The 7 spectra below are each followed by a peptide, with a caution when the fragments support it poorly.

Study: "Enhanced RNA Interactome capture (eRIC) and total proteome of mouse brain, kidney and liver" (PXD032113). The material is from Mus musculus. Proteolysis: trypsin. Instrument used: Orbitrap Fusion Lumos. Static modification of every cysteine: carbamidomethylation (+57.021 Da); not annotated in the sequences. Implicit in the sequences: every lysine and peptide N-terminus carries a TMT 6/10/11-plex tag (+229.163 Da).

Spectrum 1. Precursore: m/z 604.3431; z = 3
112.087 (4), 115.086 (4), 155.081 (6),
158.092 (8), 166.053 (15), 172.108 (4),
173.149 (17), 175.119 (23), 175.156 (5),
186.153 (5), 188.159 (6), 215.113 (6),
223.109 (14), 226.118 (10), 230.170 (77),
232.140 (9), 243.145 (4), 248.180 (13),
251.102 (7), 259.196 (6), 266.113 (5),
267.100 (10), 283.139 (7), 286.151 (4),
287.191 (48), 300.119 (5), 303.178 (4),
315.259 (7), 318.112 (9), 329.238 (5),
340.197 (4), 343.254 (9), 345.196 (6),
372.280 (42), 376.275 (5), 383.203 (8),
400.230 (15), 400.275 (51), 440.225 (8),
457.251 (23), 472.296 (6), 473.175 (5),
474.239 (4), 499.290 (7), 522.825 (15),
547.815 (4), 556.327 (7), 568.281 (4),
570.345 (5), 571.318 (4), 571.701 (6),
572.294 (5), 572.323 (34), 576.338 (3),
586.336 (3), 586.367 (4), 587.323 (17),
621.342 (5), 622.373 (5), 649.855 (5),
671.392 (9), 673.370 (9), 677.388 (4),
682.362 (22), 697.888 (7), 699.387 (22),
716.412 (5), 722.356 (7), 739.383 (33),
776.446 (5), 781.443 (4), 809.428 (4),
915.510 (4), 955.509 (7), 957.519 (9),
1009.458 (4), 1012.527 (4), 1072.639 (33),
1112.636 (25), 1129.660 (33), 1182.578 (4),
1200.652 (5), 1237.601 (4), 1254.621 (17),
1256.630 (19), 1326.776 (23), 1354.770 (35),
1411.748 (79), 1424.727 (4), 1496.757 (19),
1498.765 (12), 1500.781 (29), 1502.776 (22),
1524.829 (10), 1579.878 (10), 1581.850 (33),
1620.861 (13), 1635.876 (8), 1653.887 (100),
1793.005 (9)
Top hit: no confident match

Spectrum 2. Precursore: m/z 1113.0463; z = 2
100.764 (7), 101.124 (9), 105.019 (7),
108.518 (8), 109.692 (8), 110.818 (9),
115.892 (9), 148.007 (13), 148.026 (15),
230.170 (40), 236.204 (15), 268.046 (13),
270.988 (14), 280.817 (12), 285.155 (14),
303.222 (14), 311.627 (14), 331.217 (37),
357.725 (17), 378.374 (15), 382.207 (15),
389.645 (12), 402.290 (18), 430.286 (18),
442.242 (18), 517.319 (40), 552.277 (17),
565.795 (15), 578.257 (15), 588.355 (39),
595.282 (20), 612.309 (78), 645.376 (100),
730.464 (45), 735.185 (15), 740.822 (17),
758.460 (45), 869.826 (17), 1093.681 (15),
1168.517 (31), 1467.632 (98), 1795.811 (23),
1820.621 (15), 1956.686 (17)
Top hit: TVSAGIP[+15.9949]GEP[+15.9949]GSP[+15.9949]GEP[+15.9949]GPP[+15.9949]GR (prob. 0.35)
Annotated peaks:
442.242	y4
612.309	y6
1168.517	y12
1467.632	y15
1795.811	y19
331.217	b1
430.286	b2
517.319	b3
588.355	b4
645.376	b5
758.460	b6
595.282	y6-NH3
303.222	a1
402.290	a2
730.464	a6
230.170	cleaved tag

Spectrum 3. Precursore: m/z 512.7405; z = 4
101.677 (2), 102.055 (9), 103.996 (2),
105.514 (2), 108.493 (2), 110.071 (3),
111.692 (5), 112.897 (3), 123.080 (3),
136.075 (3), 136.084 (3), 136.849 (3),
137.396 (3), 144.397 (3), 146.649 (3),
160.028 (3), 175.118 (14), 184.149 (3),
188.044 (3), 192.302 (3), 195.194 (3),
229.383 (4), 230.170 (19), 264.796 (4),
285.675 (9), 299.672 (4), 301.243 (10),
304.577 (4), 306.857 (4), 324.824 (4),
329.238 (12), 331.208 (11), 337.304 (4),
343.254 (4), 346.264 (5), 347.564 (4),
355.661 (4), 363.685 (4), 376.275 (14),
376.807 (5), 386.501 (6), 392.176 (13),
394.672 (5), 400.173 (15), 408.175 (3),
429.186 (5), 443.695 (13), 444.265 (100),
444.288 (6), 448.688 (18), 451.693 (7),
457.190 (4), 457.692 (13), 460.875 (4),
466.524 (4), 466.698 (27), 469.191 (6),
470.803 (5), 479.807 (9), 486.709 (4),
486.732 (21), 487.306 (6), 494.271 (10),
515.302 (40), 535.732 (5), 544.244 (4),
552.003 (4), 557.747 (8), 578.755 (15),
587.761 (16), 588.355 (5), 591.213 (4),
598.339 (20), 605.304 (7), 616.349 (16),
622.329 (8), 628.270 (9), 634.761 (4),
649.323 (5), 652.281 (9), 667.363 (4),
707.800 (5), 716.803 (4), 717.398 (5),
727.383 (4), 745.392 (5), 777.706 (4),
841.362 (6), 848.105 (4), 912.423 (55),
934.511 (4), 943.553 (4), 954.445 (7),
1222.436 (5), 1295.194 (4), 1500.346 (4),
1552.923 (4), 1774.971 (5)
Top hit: VDATEESDLAQQYGVR + a calcium ion in place of two protons (+37.947 Da) (site open) (prob. 0.90)
Annotated peaks:
175.118	y1
331.208	y3
494.271	y4
622.329	y5
934.511	y8
544.244	y9++
587.761	y10++
652.281	y11++
716.803	y12++
329.238	b1
444.265	b2
515.302	b3
616.349	b4
745.392	b5
605.304	y5-NH3
535.732	y9-NH3++
578.755	y10-H2O++
707.800	y12-H2O++
598.339	b4-H2O
727.383	b5-H2O
301.243	a1
487.306	a3
588.355	a4
717.398	a5
102.055	imm(E)
136.075	imm(Y)
230.170	cleaved tag

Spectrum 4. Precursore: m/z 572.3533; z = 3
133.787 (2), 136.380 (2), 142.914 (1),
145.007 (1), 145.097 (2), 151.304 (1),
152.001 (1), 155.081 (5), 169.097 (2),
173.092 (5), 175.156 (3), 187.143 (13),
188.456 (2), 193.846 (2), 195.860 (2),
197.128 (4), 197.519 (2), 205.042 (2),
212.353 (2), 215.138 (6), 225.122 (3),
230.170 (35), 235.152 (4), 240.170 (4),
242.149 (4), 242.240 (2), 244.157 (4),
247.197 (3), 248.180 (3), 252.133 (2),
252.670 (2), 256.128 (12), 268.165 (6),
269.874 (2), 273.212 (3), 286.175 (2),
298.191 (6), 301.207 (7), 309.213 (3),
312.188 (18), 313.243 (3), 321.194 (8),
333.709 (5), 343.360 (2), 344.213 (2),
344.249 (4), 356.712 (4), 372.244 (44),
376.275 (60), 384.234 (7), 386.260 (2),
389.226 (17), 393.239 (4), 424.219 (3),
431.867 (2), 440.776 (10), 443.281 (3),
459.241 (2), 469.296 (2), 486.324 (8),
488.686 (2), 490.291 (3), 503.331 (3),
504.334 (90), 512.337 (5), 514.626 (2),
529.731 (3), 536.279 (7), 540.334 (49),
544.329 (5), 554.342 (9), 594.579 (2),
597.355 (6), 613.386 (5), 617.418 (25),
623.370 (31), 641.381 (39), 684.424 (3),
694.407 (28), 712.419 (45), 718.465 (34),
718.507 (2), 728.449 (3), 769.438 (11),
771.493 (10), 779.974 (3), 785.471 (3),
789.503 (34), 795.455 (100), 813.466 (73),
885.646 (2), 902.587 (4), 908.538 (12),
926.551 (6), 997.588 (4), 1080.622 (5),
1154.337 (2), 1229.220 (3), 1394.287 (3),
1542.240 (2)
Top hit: AAPATATIATLQK (prob. 0.99)
PTMs: only the fixed ones; Stretches of unproven order: none
Annotated peaks:
376.275	y1
504.334	y2
252.670	y2++
617.418	y3
309.213	y3++
718.465	y4
789.503	y5
902.587	y6
301.207	b1
372.244	b2
469.296	b3
540.334	b4
641.381	b5
712.419	b6
813.466	b7
926.551	b8
997.588	b9
486.324	y2-H2O
244.157	y2-NH3++
771.493	y5-H2O
443.281	y6-NH3++
623.370	b5-H2O
694.407	b6-H2O
795.455	b7-H2O
908.538	b8-H2O
1080.622	b10-H2O
273.212	a1
344.249	a2
512.337	a4
613.386	a5
684.424	a6
785.471	a7
145.097	int. AT-CO
155.081	int. AT-H2O
169.097	int. AP
173.092	int. AT
187.143	int. TI-CO
197.128	int. TI-H2O
215.138	int. TI
242.149	int. LQ
268.165	int. ATI-H2O
286.175	int. ATI
230.170	cleaved tag

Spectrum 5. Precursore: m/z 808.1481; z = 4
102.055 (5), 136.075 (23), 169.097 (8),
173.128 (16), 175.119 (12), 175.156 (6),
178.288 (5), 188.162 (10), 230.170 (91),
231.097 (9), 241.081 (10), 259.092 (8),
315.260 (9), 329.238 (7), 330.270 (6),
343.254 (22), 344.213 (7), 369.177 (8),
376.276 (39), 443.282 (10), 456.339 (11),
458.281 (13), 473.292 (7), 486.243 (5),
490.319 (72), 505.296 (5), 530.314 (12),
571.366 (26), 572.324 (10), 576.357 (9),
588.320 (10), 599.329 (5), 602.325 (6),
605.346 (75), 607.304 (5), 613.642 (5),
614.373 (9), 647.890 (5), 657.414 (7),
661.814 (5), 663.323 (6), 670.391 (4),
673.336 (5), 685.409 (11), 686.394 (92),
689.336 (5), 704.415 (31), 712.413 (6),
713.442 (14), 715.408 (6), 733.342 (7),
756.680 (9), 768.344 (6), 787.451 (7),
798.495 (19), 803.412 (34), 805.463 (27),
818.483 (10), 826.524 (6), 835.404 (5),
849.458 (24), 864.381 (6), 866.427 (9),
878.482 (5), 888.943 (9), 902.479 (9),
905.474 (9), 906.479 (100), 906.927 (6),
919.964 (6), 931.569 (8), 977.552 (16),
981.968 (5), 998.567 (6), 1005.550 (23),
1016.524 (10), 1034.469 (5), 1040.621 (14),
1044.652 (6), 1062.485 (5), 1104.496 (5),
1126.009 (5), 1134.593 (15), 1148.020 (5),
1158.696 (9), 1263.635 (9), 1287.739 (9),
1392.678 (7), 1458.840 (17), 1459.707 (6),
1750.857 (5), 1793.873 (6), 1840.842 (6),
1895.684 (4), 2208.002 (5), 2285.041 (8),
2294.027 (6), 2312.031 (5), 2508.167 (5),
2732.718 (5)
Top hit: LIDDYGVEEEPAELPEGTSLTVDNK with a calcium ion in place of two protons (+37.947 Da); the site is not settled (prob. 0.90)
Annotated peaks:
376.276	y1
490.319	y2
605.346	y3
704.415	y4
805.463	y5
343.254	b1
456.339	b2
571.366	b3
686.394	b4
849.458	b5
906.479	b6
1005.550	b7
1134.593	b8
1263.635	b9
1392.678	b10
1840.842	b14
2312.031	b19
473.292	y2-NH3
588.320	y3-NH3
787.451	y5-H2O
2208.002	y18-NH3
2294.027	b19-H2O
2508.167	b21-H2O
315.260	a1
878.482	a6
977.552	a7
169.097	int. PA
231.097	int. EE-CO
241.081	int. EE-H2O
259.092	int. EE
102.055	imm(E)
136.075	imm(Y)
230.170	cleaved tag

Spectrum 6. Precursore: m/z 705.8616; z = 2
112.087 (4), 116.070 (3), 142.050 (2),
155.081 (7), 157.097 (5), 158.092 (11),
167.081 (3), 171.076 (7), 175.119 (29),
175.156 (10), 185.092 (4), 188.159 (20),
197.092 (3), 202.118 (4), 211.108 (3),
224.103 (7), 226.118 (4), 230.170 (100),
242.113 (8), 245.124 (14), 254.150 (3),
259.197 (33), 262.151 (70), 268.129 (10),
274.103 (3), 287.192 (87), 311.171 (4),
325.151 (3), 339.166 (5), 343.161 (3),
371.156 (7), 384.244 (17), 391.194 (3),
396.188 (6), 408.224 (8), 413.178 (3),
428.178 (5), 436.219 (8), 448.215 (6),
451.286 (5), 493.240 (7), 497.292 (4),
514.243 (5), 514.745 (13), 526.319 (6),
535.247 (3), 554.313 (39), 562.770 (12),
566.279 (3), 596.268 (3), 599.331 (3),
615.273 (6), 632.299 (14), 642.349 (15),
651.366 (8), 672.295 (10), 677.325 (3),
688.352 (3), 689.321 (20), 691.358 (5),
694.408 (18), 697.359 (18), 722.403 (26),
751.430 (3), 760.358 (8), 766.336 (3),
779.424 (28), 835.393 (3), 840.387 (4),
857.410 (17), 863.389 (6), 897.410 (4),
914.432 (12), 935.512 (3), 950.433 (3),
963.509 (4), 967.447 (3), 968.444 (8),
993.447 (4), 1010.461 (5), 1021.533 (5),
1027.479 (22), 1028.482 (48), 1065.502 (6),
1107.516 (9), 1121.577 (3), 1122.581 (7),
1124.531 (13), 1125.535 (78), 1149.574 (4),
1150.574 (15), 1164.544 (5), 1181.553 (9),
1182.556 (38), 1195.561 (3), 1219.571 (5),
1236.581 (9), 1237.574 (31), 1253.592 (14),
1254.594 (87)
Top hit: GPP[+15.9949]GP[+15.9949]QGDP[+15.9949]GVR (prob. 0.40)
Annotated peaks:
175.119	y1
857.410	y8
914.432	y9
1027.479	y10
514.243	y10++
1124.531	y11
562.770	y11++
287.192	b1
384.244	b2
497.292	b3
554.313	b4
158.092	y1-NH3
840.387	y8-NH3
897.410	y9-NH3
1010.461	y10-NH3
950.433	b8-NH3
1219.571	b11-NH3
259.197	a1
526.319	a4
268.129	int. PP[+15.9949]G
112.087	imm(R-NH3)
230.170	cleaved tag

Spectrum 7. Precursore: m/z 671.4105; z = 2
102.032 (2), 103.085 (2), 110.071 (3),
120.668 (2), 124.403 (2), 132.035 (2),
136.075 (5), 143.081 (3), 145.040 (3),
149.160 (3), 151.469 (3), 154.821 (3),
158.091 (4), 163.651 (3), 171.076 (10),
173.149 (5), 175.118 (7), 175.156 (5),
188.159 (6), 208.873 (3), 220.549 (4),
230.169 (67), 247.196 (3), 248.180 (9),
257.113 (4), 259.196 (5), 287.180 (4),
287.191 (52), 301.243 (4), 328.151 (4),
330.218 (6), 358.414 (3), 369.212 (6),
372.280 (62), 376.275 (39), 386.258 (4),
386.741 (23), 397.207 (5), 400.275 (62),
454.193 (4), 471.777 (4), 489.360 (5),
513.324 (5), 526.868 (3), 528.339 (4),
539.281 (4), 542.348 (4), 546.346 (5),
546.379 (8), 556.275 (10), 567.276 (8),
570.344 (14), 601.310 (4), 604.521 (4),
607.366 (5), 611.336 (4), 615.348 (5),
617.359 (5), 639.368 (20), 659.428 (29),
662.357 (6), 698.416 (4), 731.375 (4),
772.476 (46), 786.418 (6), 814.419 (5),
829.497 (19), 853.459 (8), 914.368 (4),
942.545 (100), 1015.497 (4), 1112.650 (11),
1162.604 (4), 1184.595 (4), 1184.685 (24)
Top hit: GLP[+15.9949]GP[+15.9949]P[+15.9949]GIK (prob. 0.90)
PTMs: oxidation on P3, oxidation on P5 and oxidation on P6; Stretches of unproven order: none
Annotated peaks:
376.275	y1
489.360	y2
546.379	y3
659.428	y4
330.218	y4++
772.476	y5
386.741	y5++
829.497	y6
942.545	y7
471.777	y7++
287.191	b1
400.275	b2
513.324	b3
570.344	b4
853.459	b7
259.196	a1
372.280	a2
542.348	a4
143.081	int. P[+15.9949]G-CO
171.076	int. P[+15.9949]G
397.207	int. LP[+15.9949]GP[+15.9949]
454.193	int. P[+15.9949]GP[+15.9949]P[+15.9949]G
567.276	int. P[+15.9949]GP[+15.9949]P[+15.9949]GI
230.169	cleaved tag